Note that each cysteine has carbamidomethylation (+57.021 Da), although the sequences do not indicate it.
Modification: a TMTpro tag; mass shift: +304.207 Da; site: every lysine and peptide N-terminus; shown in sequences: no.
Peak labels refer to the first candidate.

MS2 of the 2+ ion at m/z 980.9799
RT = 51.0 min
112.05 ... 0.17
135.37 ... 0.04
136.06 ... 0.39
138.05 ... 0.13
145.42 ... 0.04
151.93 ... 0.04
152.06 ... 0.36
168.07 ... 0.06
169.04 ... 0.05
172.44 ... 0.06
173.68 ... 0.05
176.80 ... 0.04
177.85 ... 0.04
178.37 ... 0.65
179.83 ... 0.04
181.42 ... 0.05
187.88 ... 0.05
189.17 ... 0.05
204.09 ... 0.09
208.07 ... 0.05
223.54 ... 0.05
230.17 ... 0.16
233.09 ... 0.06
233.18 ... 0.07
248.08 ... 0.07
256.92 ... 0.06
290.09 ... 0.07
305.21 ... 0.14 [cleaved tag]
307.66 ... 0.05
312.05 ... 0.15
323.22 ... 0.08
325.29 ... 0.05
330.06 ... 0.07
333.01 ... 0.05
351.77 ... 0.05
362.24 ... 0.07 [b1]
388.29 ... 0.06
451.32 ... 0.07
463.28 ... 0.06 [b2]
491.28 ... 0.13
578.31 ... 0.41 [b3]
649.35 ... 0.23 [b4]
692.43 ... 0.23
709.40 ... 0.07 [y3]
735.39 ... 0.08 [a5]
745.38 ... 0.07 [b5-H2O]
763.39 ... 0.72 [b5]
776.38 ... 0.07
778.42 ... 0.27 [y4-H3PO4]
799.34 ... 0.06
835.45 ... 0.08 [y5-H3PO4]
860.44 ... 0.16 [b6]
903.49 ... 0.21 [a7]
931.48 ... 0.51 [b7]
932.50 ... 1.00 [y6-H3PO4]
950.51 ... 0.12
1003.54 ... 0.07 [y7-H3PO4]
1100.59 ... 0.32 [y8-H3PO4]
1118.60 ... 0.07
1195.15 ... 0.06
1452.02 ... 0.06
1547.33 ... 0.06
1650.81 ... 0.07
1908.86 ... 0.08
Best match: GTDANPAPGS[Phospho]KEE
Probability correct: 99%
Theoretical neutral mass: 1959.9436 Da
Precursor error: +0.8 ppm
Explained intensity: 49%
Bond coverage: 8 of 12
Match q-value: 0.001
Stretches of unproven order: P8-S10, K11-E13

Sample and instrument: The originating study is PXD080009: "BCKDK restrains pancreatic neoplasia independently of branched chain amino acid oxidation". The sample was sourced from Mus musculus. Experimental condition: material: pancreas tissue; extract: phosphopeptide enrichment (Fe-NTA). Proteolytic enzyme: trypsin. Precursors were fragmented using HCD; instrument: Orbitrap Fusion Lumos.